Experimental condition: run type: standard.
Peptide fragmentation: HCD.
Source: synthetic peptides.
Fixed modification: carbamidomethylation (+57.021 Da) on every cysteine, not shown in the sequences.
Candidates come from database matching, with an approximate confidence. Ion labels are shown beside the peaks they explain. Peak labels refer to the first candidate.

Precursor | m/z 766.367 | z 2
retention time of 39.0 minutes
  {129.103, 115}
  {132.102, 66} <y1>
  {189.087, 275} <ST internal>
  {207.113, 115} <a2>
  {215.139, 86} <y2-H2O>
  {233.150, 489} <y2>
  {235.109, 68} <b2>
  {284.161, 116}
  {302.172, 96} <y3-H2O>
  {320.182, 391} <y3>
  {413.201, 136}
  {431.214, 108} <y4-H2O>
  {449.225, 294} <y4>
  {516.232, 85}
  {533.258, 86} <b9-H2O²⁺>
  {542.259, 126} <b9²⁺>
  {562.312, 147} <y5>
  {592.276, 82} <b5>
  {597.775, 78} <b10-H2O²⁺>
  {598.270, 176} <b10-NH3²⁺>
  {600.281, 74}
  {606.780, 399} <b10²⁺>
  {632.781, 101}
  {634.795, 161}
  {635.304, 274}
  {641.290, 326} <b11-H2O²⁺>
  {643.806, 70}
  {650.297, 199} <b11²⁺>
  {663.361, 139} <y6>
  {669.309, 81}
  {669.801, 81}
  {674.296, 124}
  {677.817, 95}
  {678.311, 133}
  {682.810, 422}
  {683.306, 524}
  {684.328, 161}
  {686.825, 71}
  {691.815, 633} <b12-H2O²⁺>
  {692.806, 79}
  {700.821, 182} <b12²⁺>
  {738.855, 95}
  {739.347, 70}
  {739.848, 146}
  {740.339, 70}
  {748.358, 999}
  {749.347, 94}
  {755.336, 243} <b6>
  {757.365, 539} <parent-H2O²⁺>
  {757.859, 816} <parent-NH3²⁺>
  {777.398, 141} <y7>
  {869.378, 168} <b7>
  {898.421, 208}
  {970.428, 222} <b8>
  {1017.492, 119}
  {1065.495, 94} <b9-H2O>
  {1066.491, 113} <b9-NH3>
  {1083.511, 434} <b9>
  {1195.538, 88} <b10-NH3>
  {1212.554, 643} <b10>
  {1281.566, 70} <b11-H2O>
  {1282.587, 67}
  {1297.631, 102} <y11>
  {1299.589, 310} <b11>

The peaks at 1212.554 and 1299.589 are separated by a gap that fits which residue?
Taking the difference yields 87.035, in agreement with serine (S), residue mass 87.032.

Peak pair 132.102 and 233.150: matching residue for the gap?
The difference is 101.048, which corresponds to threonine (T), residue mass 101.048.

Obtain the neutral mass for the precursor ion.
First m/z − 1.00728, then × 2: 1530.719 Da.

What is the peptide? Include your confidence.
* SFKDNYNTLESTL (very high)

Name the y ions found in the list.
y1, y2, y3, y4, y5, y6, y7 and y11.